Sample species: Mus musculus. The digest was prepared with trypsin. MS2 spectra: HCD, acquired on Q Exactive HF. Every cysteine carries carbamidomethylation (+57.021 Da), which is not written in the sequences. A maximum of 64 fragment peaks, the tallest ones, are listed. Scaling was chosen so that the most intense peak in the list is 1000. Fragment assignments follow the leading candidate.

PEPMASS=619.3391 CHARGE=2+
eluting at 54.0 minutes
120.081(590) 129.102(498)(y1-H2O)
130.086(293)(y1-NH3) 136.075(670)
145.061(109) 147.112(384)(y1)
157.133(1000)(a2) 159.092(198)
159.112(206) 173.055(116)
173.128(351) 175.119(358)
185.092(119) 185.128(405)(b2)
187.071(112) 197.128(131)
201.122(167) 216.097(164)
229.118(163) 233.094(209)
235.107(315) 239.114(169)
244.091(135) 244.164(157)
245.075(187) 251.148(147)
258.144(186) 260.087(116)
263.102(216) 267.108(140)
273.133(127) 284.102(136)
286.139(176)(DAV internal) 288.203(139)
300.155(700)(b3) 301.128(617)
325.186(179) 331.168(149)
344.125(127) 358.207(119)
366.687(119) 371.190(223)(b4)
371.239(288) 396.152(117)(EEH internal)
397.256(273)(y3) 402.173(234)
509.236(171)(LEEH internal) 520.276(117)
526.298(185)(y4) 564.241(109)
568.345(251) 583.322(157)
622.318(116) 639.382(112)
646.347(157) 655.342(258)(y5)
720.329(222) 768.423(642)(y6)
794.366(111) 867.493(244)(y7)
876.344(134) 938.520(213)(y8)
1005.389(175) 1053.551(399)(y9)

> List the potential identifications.
ALDAVLEEHLK
ID confidence: 99%